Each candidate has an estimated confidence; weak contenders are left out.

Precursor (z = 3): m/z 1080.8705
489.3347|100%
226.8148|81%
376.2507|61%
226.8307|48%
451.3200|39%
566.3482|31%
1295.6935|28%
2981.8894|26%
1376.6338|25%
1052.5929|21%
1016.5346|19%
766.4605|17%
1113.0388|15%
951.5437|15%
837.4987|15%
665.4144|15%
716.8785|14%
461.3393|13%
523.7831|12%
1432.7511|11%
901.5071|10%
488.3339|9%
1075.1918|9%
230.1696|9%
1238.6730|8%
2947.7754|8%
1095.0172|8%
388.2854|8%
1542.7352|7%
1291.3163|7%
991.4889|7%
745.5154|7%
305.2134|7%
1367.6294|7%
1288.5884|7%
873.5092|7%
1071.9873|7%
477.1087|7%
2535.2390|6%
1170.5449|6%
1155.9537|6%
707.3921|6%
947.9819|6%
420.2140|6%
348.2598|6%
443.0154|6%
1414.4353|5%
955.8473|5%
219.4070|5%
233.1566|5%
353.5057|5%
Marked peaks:
* 489.3347 = b2
* 376.2507 = b1
* 451.3200 = y1
* 566.3482 = y2
* 1295.6935 = y9
* 1376.6338 = y22²⁺
* 1052.5929 = y7
* 1016.5346 = b7
* 766.4605 = y4
* 1113.0388 = y17²⁺
* 951.5437 = y6
* 837.4987 = y5
* 665.4144 = y3
* 716.8785 = y10²⁺
* 461.3393 = a2
* 1432.7511 = y10
* 901.5071 = b6
* 1075.1918 = prec-NH3³⁺
* 1238.6730 = y8
* 1095.0172 = b17²⁺
* 991.4889 = y15²⁺
* 305.2134 = intact tag
* 1367.6294 = y22-H2O²⁺
* 1288.5884 = b21²⁺
* 873.5092 = a6
* 1170.5449 = y18²⁺
* 947.9819 = y14²⁺
* 348.2598 = a1
Call: [TMTpro]-AIPNNSN[Deamidated]GWSGQNYHGWTNATVDK[TMTpro], confident, 99%
Molecular formula: C130[13C]14H212N36[15N]4O45
Precursor error: +0.5 ppm
Intensity explained: 64%
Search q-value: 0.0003
Protein: ABC transporter, substrate binding protein (appA, Q6ML31)
Position in protein: 472-495
Species: Bdellovibrio bacteriovorus
Order not fixed by the main ion series: P3-S6, G8-W9, G11-Y14

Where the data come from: The proteins underwent trypsin digestion. Instrument = Orbitrap Fusion Lumos.